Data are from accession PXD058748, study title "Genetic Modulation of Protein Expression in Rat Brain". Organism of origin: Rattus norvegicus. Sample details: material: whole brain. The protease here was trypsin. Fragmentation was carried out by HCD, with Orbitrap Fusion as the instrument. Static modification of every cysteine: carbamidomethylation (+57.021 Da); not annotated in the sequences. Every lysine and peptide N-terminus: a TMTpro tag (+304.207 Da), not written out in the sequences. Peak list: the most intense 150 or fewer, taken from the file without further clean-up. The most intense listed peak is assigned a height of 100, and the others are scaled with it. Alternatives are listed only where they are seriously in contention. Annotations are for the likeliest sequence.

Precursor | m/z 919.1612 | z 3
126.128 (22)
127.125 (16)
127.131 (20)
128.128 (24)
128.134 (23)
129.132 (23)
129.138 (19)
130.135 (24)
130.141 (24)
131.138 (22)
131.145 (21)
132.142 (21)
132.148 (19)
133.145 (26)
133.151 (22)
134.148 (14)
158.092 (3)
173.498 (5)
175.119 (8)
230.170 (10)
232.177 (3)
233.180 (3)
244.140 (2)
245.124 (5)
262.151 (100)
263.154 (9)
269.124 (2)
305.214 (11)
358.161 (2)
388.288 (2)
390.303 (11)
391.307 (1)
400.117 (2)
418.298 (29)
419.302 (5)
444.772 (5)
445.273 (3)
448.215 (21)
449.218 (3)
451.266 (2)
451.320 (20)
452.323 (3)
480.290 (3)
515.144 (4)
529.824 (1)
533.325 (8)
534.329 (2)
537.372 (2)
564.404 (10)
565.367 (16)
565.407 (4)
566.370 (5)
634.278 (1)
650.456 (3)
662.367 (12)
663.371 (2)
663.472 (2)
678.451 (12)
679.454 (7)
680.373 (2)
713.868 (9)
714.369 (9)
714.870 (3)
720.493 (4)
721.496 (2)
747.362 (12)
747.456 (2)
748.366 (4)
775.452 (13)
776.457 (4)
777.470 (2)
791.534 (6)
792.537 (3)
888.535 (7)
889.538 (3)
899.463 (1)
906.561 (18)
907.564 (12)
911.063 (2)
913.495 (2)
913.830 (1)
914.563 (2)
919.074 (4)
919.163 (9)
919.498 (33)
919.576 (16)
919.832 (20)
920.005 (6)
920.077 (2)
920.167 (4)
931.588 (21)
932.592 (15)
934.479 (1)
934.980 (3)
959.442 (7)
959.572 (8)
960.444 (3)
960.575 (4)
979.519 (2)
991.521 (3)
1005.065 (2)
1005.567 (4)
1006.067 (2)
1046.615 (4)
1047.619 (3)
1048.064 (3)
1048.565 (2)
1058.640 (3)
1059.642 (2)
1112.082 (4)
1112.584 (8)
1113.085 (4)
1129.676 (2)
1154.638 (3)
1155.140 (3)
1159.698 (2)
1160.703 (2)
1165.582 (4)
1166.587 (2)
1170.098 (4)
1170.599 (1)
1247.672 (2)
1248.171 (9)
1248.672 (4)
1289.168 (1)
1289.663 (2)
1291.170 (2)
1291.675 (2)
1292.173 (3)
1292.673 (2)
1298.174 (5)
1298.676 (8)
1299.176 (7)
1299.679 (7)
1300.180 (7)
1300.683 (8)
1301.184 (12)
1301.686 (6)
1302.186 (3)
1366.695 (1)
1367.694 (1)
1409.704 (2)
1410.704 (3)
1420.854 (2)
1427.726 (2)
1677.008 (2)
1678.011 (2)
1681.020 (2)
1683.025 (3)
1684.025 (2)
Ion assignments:
reporter: 126.13
reporter: 127.13
reporter: 127.13
reporter: 128.13
reporter: 128.13
reporter: 129.13
reporter: 129.14
reporter: 130.14
reporter: 130.14
reporter: 131.14
reporter: 131.15
reporter: 132.14
reporter: 132.15
reporter: 133.15
reporter: 133.15
reporter: 134.15
y1-NH3: 158.09
y1: 175.12
y2-H2O: 244.14
y2-NH3: 245.12
y2: 262.15
y2 isotope: 263.15
tag ion: 305.21
int DEI: 358.16
a1: 390.30
a1 isotope: 391.31
b1: 418.30
b1 isotope: 419.30
y4: 448.22
y4 isotope: 449.22
b2: 533.33
b2 isotope: 534.33
y6: 634.28
b3: 662.37
b3 isotope: 663.37
int PTLRPD: 680.37
y13++: 713.87
y13++ isotope: 714.37
y13++ 2nd isotope: 714.87
y7: 747.36
a4: 747.46
y7 isotope: 748.37
b4: 775.45
b4 isotope: 776.46
b5: 888.54
b5 isotope: 889.54
precursor-NH3+++: 913.50
precursor-NH3+++ isotope: 913.83
precursor+++: 919.16
y18++: 934.48
y18++ isotope: 934.98
y9: 959.44
b6: 959.57
y9 isotope: 960.44
b6 isotope: 960.58
b16++: 1005.07
b16++ isotope: 1005.57
b16++ 2nd isotope: 1006.07
b7: 1058.64
b7 isotope: 1059.64
y21++: 1112.08
y21++ isotope: 1112.58
y21++ 2nd isotope: 1113.09
b8: 1129.68
b19++: 1154.64
b19++ isotope: 1155.14
b21++: 1247.67
y13-NH3: 1409.70
y13-NH3 isotope: 1410.70
Matches:
  LDEILAVAAEPTLRPDIADADSR: high, 99%
PTMs: only the fixed ones; Mass error: -3.9 ppm; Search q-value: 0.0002; Observed mass: 2754.462 Da; Order not shown by the fragments: A9-E10, P11-R14, P15-D16, A18-D19, A20-D21